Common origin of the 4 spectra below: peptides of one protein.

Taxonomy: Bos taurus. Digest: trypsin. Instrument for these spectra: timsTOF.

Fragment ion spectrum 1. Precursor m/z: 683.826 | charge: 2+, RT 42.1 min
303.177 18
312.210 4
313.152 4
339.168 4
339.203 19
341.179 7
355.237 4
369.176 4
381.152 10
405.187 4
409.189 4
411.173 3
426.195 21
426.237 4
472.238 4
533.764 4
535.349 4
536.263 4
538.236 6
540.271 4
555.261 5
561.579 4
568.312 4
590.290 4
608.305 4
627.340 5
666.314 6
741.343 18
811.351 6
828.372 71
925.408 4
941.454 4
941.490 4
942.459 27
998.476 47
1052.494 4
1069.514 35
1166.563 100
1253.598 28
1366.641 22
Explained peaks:
m/z 303.177: y3
m/z 555.261: y5
m/z 741.343: y6
m/z 828.372: y7
m/z 941.454: y8
m/z 998.476: y9
m/z 1069.514: y10
m/z 1166.563: y11
m/z 1253.598: y12
m/z 369.176: b4
m/z 426.195: b5
m/z 538.236: y5-NH3
m/z 811.351: y7-NH3
m/z 1052.494: y10-NH3
m/z 608.305: b7-H2O
m/z 341.179: a4
m/z 1366.641: parent
m/z 313.152: int SPAG
m/z 339.203: int PAGI
m/z 381.152: int HDGA
m/z 411.173: int SWH
Best hit: [Acetyl]-ASPAGISWHDGAR
Certainty: very high, 99%

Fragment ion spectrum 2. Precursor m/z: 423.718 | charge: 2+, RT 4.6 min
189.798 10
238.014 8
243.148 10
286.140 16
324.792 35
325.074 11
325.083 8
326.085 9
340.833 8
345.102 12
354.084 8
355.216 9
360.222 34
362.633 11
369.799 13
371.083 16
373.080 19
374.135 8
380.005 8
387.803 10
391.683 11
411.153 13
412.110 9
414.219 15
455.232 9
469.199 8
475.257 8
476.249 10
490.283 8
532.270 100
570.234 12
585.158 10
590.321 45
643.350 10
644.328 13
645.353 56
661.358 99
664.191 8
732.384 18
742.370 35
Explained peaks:
m/z 360.222: y4
m/z 532.270: y6
m/z 645.353: y7
m/z 732.384: y8
m/z 469.199: b5-H2O
m/z 286.140: int LGD
Best hit: NSLGDGGVK
Certainty: very high, 99%

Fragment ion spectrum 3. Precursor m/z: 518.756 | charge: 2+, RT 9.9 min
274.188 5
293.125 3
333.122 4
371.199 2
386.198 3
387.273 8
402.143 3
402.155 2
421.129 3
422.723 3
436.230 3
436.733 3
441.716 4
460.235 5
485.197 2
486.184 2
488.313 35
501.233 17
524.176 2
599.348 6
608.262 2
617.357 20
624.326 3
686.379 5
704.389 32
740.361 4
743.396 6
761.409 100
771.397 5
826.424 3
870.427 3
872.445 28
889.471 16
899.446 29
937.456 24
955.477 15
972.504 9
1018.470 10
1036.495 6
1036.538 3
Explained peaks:
m/z 274.188: y2
m/z 387.273: y3
m/z 488.313: y4
m/z 617.357: y5
m/z 704.389: y6
m/z 761.409: y7
m/z 889.471: y8
m/z 333.122: b3
m/z 599.348: y5-H2O
m/z 686.379: y6-H2O
m/z 743.396: y7-H2O
m/z 872.445: y8-NH3
m/z 436.230: y8-H2O(2+)
m/z 436.733: y8-NH3(2+)
m/z 402.143: b4-H2O
m/z 485.197: b5-CH4SO
Best hit: M[Oxidation]QGSETLVR
Certainty: very high, 99%

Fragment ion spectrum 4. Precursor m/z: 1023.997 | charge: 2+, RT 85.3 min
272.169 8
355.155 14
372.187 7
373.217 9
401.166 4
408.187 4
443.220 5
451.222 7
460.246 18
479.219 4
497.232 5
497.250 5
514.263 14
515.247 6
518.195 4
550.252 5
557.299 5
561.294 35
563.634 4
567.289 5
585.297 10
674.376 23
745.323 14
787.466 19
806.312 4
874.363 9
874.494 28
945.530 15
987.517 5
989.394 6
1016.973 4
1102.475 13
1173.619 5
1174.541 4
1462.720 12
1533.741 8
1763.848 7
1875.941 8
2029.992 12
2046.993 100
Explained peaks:
m/z 272.169: y2
m/z 373.217: y3
m/z 460.246: y4
m/z 561.294: y5
m/z 674.376: y6
m/z 787.466: y7
m/z 874.494: y8
m/z 945.530: y9
m/z 1173.619: y11
m/z 1462.720: y13
m/z 1533.741: y14
m/z 1875.941: y18
m/z 372.187: b4
m/z 443.220: b5
m/z 514.263: b6
m/z 585.297: b7
m/z 745.323: b8
m/z 874.363: b9
m/z 989.394: b10
m/z 1102.475: b11
m/z 355.155: b4-NH3
m/z 497.232: b6-NH3
m/z 567.289: b7-H2O
m/z 557.299: a7
m/z 2046.993: parent
Best hit: GNLSAAAC[Carbamidomethyl]EDLASLLTSTPR
Certainty: very high, 99%

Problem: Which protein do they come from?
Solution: NLR family pyrin domain containing 13 (NLRP13, G3MYV6).

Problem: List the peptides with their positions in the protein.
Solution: ASPAGISWHDGAR (2-14), MQGSETLVR (356-364), GNLSAAACEDLASLLTSTPR (825-844), NSLGDGGVK (910-918).

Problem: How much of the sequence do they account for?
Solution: 5% of the protein: 51 of 1089 residues.